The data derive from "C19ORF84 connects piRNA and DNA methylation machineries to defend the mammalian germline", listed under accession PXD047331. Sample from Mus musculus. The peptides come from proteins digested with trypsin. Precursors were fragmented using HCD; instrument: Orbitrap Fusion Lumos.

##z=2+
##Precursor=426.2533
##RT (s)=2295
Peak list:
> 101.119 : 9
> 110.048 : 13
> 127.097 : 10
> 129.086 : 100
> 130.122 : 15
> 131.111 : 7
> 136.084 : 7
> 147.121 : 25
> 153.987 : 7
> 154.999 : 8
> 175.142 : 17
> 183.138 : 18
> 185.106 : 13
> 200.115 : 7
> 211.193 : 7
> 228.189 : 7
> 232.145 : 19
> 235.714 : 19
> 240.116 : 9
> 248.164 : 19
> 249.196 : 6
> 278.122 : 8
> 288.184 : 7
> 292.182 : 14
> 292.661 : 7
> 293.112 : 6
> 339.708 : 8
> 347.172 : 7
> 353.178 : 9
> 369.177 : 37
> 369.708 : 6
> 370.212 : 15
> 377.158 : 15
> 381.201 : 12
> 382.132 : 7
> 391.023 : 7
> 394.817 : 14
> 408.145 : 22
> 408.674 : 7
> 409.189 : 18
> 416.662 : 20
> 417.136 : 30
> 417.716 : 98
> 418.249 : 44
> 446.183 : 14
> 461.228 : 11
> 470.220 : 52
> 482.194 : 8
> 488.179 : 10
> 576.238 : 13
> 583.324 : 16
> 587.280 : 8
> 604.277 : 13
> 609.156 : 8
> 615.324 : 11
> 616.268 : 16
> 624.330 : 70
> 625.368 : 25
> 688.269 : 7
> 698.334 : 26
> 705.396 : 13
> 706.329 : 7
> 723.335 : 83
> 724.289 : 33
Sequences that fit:
  KVYNVTK: probable
PTMs: none; Molecular formula: C39H66N10O11; Theoretical neutral mass: 850.4913 Da; Precursor mass error: +0.9 ppm; Intensity explained: 8%; Protein's organism: Mus musculus; Measured neutral mass: 850.492 Da; Stretches of unproven order: K1-V2, Y3-V5
Peaks accounted for: y2 at 248.16; y5 at 624.33; b6 at 705.40